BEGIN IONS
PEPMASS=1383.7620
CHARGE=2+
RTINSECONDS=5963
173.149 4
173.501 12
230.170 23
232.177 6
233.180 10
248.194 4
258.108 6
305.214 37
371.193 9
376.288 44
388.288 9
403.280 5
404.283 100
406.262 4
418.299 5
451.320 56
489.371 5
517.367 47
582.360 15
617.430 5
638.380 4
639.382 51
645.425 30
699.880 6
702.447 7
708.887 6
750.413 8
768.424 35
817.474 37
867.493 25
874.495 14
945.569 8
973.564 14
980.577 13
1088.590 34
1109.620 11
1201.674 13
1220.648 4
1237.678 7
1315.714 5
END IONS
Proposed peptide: (+304.21)-VIQGDGVDINTLQEIVEGMK(+304.21)
Assignment confidence: high
Other candidates: none
Mods: a TMTpro tag on the N-terminus and a TMTpro tag on K20 | Theoretical neutral mass: 2765.5130 Da | Matched intensity: 87% | Bond coverage: 18 of 19 | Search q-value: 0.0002 | Source protein: Nicotinamide phosphoribosyltransferase (Nampt, Q80Z29)
Annotated peaks:
| m/z | ion |
|---|---|
| 258.108 | internal QE |
| 305.214 | intact tag |
| 371.193 | internal LQE |
| 376.288 | a1 |
| 404.283 | b1 |
| 451.320 | y1 |
| 489.371 | a2 |
| 517.367 | b2 |
| 582.360 | y2 |
| 617.430 | a3 |
| 639.382 | y3 |
| 645.425 | b3 |
| 702.447 | b4 |
| 750.413 | y4-H2O |
| 768.424 | y4 |
| 817.474 | b5 |
| 867.493 | y5 |
| 874.495 | b6 |
| 945.569 | a7 |
| 973.564 | b7 |
| 980.577 | y6 |
| 1088.590 | b8 |
| 1109.620 | y7 |
| 1201.674 | b9 |
| 1220.648 | y8-NH3 |
| 1237.678 | y8 |
| 1315.714 | b10 |

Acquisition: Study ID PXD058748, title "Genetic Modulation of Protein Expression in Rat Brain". The specimen is from Rattus norvegicus. Recorded for this sample: material: whole brain. The proteins had been digested by trypsin. Precursors were fragmented using HCD; instrument: Orbitrap Fusion.